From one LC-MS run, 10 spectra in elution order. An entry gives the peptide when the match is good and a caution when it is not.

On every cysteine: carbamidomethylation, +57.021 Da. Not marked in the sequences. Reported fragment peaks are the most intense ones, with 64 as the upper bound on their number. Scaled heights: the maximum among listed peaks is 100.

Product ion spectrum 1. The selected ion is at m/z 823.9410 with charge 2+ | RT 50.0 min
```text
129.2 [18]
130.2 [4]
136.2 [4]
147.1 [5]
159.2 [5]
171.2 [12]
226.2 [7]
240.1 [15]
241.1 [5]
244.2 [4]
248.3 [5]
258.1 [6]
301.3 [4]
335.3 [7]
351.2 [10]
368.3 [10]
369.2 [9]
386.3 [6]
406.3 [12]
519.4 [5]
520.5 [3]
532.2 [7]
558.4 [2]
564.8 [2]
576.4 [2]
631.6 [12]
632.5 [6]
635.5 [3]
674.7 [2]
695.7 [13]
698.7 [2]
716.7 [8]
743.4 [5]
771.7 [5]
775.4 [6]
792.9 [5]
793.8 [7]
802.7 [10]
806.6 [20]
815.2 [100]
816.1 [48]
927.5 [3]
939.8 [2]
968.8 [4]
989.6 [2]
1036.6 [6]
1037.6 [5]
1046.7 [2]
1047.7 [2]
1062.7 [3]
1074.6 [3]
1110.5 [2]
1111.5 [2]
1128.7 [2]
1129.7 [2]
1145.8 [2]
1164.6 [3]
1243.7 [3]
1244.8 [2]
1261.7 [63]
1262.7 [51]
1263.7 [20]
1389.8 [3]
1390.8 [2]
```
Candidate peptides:
* [+42.0106]-TNKPQFQEIIASTK, 85%
Fragment matches: 815.2 -> prec-H2O^2 | 1261.7 -> y11 | 1262.7 -> y11+i | 129.2 -> y1-H2O | 240.1 -> b2-H2O | 695.7 -> y12^2 | 631.6 -> y11^2 | 406.3 -> y4 | 368.3 -> b3-H2O | 335.3 -> y3 | 632.5 -> y6 | 386.3 -> b3 | 1036.6 -> y9 | 258.1 -> b2 | 519.4 -> y5 | 147.1 -> y1 | 248.3 -> y2 | 1037.6 -> y9+i | 1164.6 -> y10 | 1389.8 -> y12 | 1243.7 -> y11-H2O | 1110.5 -> b9-H2O | 1128.7 -> b9 | 1390.8 -> y12+i | 1129.7 -> b9+i

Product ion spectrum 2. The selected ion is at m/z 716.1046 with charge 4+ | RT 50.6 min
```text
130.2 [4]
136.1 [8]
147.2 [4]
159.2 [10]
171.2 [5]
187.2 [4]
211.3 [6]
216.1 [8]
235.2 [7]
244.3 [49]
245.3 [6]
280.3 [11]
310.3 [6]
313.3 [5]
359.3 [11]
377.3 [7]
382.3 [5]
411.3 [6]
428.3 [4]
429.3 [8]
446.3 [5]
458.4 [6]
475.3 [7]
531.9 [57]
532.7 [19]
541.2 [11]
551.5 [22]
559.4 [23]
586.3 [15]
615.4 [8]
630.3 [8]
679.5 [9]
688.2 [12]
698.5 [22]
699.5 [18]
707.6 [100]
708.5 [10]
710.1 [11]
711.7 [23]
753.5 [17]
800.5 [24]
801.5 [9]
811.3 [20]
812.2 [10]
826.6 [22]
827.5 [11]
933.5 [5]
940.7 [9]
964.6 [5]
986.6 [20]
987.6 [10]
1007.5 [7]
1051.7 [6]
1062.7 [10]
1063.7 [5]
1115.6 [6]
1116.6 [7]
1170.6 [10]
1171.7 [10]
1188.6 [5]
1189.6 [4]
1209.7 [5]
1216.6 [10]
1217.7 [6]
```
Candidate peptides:
* IGIAHSPAWFEPHDLKDSNDAPTVSR selected as M+1, 35%
* IGIAHSPAWFEPHDLKDSN[+0.9840]DAPTVSR, 5%
Fragment matches, assuming the first: 800.5 -> b22^3 | 711.7 -> prec-H2O^4 | 559.4 -> y5 | 826.6 -> y15^2 | 551.5 -> y15^3 or a6 | 280.3 -> y5^2 | 541.2 -> y5-H2O or b10^2 | 1171.7 -> y11-H2O | 159.2 -> immonium W | 630.3 -> y6 | 933.5 -> b9 | 964.6 -> y17^2 | 1209.7 -> b11 | 171.2 -> b2

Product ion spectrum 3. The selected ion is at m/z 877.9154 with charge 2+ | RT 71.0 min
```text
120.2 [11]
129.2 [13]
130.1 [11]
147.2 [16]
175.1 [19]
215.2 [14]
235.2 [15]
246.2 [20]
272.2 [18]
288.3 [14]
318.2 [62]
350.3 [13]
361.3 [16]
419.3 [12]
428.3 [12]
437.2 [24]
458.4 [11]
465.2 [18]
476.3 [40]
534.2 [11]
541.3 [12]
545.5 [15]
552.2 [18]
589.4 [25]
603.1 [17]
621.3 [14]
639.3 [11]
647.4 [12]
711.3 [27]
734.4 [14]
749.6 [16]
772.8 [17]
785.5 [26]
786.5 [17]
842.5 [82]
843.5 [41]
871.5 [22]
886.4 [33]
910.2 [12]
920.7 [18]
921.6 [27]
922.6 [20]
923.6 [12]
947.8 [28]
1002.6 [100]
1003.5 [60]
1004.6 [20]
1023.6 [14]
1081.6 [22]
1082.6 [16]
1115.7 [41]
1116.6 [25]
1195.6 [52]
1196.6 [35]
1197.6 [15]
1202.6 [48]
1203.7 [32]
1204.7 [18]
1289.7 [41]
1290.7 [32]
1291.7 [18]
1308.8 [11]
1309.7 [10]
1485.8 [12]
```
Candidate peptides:
* DGVSSINCGDGFSGIIR selected as M+1, 99%
Fragment matches: 1195.6 -> y11 | 1196.6 -> y11+i | 921.6 -> y9 | 1081.6 -> y10 | 175.1 -> y1 | 272.2 -> b3 | 1082.6 -> y10+i | 749.6 -> y7 | 545.5 -> y5 | 288.3 -> y2 | 541.3 -> b6-H2O or y10^2 | 428.3 -> b5-H2O | 120.2 -> immonium F | 1308.8 -> y12 | 458.4 -> y4 | 1309.7 -> y12+i

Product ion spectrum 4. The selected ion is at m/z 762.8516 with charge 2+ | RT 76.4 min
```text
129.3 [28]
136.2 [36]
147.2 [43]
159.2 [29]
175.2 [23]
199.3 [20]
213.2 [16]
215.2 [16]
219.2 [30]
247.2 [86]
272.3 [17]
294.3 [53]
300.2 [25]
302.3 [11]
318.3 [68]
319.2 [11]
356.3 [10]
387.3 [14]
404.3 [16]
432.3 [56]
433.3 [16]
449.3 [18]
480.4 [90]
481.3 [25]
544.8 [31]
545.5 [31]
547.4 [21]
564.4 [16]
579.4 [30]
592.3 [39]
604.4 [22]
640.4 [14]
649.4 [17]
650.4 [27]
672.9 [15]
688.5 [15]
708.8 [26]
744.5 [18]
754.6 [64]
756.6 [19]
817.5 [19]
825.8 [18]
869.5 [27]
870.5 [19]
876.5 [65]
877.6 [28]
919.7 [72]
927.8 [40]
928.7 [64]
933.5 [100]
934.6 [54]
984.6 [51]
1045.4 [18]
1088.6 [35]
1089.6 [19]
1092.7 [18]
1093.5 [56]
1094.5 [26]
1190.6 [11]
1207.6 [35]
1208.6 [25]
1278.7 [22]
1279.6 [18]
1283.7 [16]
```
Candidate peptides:
* [+26.0157]-YGANCGPEAVWFK, 85%
Fragment matches: 933.5 -> y8 | 480.4 -> y3 | 247.2 -> b2 | 318.3 -> b3 | 876.5 -> y7 | 432.3 -> b4 | 1093.5 -> y9 | 934.6 -> y8+i | 294.3 -> y2 | 147.2 -> y1 | 592.3 -> b5 | 136.2 -> immonium Y | 1207.6 -> y10 | 219.2 -> a2 | 579.4 -> y4 | 159.2 -> immonium W | 129.3 -> y1-H2O | 877.6 -> y7+i | 650.4 -> y5 | 1094.5 -> y9+i | 1208.6 -> y10+i | 300.2 -> b3-H2O | 481.3 -> y3+i | 604.4 -> y10^2 | 1278.7 -> y11 | 547.4 -> y9^2 | 1279.6 -> y11+i | 1045.4 -> b10 | 649.4 -> b6 | 404.3 -> a4 | 564.4 -> a5 | 433.3 -> b4+i | 1190.6 -> y10-NH3

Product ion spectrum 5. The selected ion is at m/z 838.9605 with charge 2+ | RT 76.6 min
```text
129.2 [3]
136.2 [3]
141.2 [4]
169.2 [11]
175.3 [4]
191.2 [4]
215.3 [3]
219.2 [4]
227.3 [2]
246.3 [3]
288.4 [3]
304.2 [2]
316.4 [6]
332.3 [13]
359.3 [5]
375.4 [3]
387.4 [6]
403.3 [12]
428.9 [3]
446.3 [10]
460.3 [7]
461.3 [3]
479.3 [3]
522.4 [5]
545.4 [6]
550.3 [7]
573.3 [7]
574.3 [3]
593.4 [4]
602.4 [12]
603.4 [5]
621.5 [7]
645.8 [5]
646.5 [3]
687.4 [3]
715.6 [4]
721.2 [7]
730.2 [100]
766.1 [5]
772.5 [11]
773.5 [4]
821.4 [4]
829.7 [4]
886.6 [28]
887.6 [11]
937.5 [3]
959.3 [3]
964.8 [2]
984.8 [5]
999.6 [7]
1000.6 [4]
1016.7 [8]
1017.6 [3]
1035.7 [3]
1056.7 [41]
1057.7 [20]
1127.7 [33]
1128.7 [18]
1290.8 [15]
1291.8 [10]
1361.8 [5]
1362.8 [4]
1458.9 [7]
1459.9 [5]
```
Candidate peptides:
* FAPAYAGINGLGVSLAR, 99%
Fragment matches: 730.2 -> y15^2 | 1056.7 -> y11 | 1127.7 -> y12 | 886.6 -> y9 | 1057.7 -> y11+i | 1128.7 -> y12+i | 1290.8 -> y13 | 602.4 -> y6 | 772.5 -> y8 | 887.6 -> y9+i | 1291.8 -> y13+i | 446.3 -> y4 | 550.3 -> b5 | 999.6 -> y10 | 621.5 -> b6 | 1458.9 -> y15 | 545.4 -> y5 | 316.4 -> b3 | 522.4 -> a5 | 1361.8 -> y14 | 1459.9 -> y15+i | 191.2 -> a2 | 219.2 -> b2 | 175.3 -> y1 | 1000.6 -> y10+i | 1362.8 -> y14+i | 715.6 -> y7 | 593.4 -> a6 | 246.3 -> y2 | 136.2 -> immonium Y | 288.4 -> a3

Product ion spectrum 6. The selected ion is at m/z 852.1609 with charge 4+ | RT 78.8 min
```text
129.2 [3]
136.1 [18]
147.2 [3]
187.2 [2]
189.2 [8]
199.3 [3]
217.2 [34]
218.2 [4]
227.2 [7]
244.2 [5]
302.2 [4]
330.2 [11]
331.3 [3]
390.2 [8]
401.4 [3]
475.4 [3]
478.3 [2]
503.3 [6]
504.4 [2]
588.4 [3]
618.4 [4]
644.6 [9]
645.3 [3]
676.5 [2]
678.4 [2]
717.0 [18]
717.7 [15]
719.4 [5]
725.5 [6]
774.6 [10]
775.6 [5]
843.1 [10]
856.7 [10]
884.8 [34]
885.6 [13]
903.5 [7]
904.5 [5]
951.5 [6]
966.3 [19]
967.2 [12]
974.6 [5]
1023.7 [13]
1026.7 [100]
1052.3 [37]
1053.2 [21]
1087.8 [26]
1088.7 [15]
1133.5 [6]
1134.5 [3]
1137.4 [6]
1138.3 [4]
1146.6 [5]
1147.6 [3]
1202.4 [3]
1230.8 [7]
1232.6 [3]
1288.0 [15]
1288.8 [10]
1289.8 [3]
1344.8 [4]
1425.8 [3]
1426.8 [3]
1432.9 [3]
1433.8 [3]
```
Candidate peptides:
* SEIPEYLN[+0.9840]GEVAGDYGYDPFGLGKKPENFAK, 65%
* SEIPEYLNGEVAGDYGYDPFGLGKKPEN[+0.9840]FAK, 5%
Fragment matches, assuming the first: 1052.3 -> y19^2 | 884.8 -> y16^2 | 217.2 -> b2 | 1087.8 -> y20^2 | 966.3 -> y17^2 | 136.1 -> immonium Y | 717.0 -> y13^2 | 1288.0 -> y24^2 | 1023.7 -> y18^2 | 330.2 -> b3 | 774.6 -> y14^2 | 644.6 -> y17^3 | 189.2 -> a2 | 725.5 -> y20^3 | 1133.5 -> b10 | 1137.4 -> y21^2 | 719.4 -> b6 | 302.2 -> a3 | 1134.5 -> b10+i | 1433.8 -> y13+i | 1432.9 -> y13 | 1425.8 -> y26^2 | 1232.6 -> b11 | 147.2 -> y1

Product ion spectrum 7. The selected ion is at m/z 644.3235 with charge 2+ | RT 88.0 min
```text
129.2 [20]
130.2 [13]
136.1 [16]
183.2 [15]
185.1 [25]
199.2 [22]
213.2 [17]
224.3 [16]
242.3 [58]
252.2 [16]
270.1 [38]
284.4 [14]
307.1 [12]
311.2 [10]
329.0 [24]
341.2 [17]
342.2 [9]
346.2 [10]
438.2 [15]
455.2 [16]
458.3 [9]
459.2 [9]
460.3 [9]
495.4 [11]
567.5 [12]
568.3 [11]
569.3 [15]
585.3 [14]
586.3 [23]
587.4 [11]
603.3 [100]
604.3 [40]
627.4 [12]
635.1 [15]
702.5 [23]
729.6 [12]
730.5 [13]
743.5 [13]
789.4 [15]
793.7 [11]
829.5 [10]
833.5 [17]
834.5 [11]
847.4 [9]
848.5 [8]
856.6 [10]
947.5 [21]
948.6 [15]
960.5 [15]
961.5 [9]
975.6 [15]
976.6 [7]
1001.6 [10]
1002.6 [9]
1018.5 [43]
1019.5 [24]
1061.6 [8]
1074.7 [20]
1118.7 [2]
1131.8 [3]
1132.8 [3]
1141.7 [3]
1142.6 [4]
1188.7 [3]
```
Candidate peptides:
* [+42.0106]-NIANMVPPFDK, 65%
Fragment matches: 603.3 -> y5 | 242.3 -> a2 | 1018.5 -> y9 | 604.3 -> y5+i | 270.1 -> b2 | 1019.5 -> y9+i | 702.5 -> y6 | 586.3 -> b5 | 947.5 -> y8 | 129.2 -> y1-H2O or a1 | 833.5 -> y7 | 341.2 -> b3 | 252.2 -> b2-H2O | 455.2 -> b4 | 569.3 -> b5-NH3 | 438.2 -> b4-NH3 | 948.6 -> y8+i | 585.3 -> y5-H2O | 834.5 -> y7+i | 587.4 -> b5+i | 1141.7 -> b10 | 1131.8 -> y10

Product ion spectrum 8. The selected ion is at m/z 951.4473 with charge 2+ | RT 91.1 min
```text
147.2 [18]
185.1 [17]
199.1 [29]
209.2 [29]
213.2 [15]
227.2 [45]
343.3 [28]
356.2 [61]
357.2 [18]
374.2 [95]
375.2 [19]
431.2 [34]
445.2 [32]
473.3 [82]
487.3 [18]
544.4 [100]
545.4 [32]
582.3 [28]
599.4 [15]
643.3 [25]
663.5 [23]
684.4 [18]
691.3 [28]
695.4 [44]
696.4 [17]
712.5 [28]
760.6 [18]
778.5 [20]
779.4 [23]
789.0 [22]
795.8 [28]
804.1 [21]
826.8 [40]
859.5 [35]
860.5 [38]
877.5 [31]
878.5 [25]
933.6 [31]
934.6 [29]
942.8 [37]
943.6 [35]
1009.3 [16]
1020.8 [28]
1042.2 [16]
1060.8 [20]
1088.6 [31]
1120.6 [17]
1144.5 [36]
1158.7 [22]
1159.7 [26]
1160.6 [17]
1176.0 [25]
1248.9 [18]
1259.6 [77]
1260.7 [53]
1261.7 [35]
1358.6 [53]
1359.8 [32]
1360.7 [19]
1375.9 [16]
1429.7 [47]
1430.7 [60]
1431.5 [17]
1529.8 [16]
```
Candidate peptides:
* [+26.0157]-LSFVAVDYEQEMETSK, 40%
Fragment matches: 544.4 -> b5 | 374.2 -> b3 | 473.3 -> b4 | 1259.6 -> y10 | 356.2 -> b3-H2O | 1358.6 -> y11 | 1260.7 -> y10+i | 1429.7 -> y12 | 227.2 -> b2 | 942.8 -> prec-H2O^2 | 1144.5 -> y9 | 545.4 -> b5+i | 1359.8 -> y11+i | 199.1 -> a2 | 209.2 -> b2-H2O | 643.3 -> b6 | 375.2 -> b3+i | 357.2 -> b3-H2O+i | 147.2 -> y1

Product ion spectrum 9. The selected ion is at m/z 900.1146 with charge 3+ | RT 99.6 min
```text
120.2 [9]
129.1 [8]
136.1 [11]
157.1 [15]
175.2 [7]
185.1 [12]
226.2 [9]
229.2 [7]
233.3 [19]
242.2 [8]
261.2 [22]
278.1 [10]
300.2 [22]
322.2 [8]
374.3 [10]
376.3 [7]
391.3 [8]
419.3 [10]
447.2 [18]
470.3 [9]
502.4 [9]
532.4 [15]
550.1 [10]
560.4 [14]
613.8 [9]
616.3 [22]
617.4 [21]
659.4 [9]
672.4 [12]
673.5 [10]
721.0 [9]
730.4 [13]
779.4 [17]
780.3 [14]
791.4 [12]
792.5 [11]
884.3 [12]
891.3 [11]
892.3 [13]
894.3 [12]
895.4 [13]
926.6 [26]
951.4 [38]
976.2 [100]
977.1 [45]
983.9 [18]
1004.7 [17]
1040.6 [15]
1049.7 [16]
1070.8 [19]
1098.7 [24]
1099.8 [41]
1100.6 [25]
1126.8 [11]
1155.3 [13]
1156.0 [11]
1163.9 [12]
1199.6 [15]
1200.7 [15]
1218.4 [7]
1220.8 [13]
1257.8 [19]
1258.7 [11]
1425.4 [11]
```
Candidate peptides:
* ALDFILGW[+15.9949]HLDTTTFGDYPQIMK, 50%
* ALDFILGWH[+15.9949]LDTTTFGDYPQIMK, 25%
Fragment matches, assuming the first: 976.2 -> y16-H2O^2 | 951.4 -> y8 | 1098.7 -> y9 | 616.3 -> y5 | 300.2 -> b3 | 1257.8 -> y21^2 | 447.2 -> b4 | 779.4 -> y6 | 157.1 -> a2 | 1199.6 -> y10 | 560.4 -> b5 | 730.4 -> b7 | 884.3 -> y15^2 | 185.1 -> b2 | 1126.8 -> y19^2 | 136.1 -> immonium Y | 419.3 -> a4 | 278.1 -> y2 | 120.2 -> immonium F | 391.3 -> y3 | 129.1 -> y1-H2O

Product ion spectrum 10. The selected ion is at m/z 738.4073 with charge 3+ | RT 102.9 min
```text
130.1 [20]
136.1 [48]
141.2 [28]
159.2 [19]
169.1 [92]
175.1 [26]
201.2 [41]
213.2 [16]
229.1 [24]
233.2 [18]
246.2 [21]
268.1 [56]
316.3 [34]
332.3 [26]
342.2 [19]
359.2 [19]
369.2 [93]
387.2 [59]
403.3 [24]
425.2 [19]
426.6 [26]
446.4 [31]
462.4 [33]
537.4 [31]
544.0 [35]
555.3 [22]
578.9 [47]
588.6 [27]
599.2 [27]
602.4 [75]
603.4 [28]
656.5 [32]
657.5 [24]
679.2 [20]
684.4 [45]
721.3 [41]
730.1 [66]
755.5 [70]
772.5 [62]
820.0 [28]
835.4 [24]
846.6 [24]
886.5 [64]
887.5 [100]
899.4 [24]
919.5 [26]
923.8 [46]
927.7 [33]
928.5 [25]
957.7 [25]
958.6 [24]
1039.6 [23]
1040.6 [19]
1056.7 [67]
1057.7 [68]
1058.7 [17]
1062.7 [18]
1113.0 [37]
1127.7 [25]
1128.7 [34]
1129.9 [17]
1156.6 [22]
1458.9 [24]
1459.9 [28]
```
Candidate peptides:
* [+26.0157]-AAVTPAFAPAYAGINGLGVSLAR, 85%
Fragment matches: 369.2 -> b4 | 169.1 -> b2 | 602.4 -> y6 | 755.5 -> b8 | 1056.7 -> y11 | 730.1 -> y15^2 | 886.5 -> y9 | 772.5 -> y8 | 268.1 -> b3 | 136.1 -> immonium Y | 684.4 -> b7 | 721.3 -> b15^2 | 544.0 -> b11^2 | 446.4 -> y4 | 537.4 -> b6 | 603.4 -> y6+i | 141.2 -> a2 | 175.1 -> y1 | 1127.7 -> y12 | 1458.9 -> y15 | 229.1 -> y2-NH3 | 1039.6 -> y11-NH3 | 555.3 -> y12-H2O^2 | 246.2 -> y2 | 359.2 -> y3 | 342.2 -> y3-NH3 | 1040.6 -> y11-NH3+i

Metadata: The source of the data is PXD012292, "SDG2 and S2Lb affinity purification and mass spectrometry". The sample analysed here came from Arabidopsis thaliana. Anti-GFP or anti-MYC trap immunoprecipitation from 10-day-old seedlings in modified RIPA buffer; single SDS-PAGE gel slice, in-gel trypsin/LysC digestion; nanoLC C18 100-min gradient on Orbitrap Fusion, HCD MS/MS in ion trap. Recorded for this sample: material: seedlings; time: 10 days old. The enzyme used for digestion was trypsin. Tandem mass spectra were obtained on Orbitrap Fusion. Expect fragment mass errors of up to 0.5 m/z.